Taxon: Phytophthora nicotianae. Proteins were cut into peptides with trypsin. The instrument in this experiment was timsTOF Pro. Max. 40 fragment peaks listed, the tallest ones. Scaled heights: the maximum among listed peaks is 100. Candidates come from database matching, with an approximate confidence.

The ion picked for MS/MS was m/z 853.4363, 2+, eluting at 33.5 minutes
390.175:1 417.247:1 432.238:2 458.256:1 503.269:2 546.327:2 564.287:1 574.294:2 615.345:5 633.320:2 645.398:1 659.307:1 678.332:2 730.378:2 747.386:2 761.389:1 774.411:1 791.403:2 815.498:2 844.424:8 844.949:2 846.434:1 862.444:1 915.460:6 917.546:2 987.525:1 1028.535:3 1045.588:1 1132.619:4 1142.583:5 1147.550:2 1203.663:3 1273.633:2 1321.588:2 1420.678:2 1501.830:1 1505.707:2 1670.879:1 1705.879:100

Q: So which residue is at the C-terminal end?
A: R, arginine.

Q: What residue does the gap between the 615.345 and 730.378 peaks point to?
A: For a gap of 115.033, the match is aspartate (D), with residue mass 115.027.

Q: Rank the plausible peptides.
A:
1) TALFMNLANDPTIER (99%)

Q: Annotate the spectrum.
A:
417.247 y3
615.345 y5
730.378 y6
844.424 y7
915.460 y8
1028.535 y9
1142.583 y10
1273.633 y11
1420.678 y12
564.287 b5
678.332 b6
791.403 b7
862.444 b8
Likely also present: GFGQIASETGLVNLATK, 2+, precursor 853.47. Ions: y5 546.327, y6 645.398, y8 815.498, y10 1045.588, y11 1132.619, y12 1203.663, y15 1501.830